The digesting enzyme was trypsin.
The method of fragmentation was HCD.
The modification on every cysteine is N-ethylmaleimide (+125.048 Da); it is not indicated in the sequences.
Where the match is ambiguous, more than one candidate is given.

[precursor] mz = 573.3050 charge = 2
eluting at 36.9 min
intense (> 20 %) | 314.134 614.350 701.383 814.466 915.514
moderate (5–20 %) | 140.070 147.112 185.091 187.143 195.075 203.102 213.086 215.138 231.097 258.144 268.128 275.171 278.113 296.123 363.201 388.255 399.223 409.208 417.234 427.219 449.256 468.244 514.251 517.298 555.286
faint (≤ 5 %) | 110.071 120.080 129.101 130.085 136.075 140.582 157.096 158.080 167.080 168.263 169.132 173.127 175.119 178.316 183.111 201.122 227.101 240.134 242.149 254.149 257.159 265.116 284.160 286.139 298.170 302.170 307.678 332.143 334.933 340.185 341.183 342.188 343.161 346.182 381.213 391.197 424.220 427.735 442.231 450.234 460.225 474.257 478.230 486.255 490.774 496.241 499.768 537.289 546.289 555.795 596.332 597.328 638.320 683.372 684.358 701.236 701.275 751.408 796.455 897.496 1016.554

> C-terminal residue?
K = lysine.

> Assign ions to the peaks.
147.11 [y1 +K], 275.17 [y2 +Q], 388.26 [y3 +L], 517.30 [y4 +E], 614.35 [y5 +P], 307.68 [y5++], 701.38 [y6 +S], 814.47 [y7 +L], 915.51 [y8 +T], 1016.55 [y9 +T], 231.10 [b2 +ET], 332.14 [b3 +T], 129.10 [y1-H2O], 130.09 [y1-NH3], 257.16 [y2-H2O], 258.14 [y2-NH3], 597.33 [y5-NH3], 683.37 [y6-H2O], 684.36 [y6-NH3], 342.19 [y6-H2O++], 796.46 [y7-H2O], 399.22 [y7-NH3++], 897.50 [y8-H2O], 449.26 [y8-H2O++], 213.09 [b2-H2O], 314.13 [b3-H2O], 427.22 [b4-H2O], 514.25 [b5-H2O], 203.10 [a2], 157.10 [internal SP-CO], 167.08 [internal SP-H2O], 173.13 [internal LS-CO], 183.11 [internal LS-H2O], 185.09 [internal SP], 187.14 [internal TL-CO], 201.12 [internal LS], 215.14 [internal TL], 227.10 [internal PE], 242.15 [internal LQ], 284.16 [internal TLS-H2O], 302.17 [internal TLS], 340.19 [internal PEL], 468.24 [internal PELQ]

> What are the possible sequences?
ETTLSPELQK
Probability correct: 0.99

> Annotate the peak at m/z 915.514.
The signal at m/z 915.514 corresponds to y8, namely the last 8 residues (TLSPELQK), charge 1+.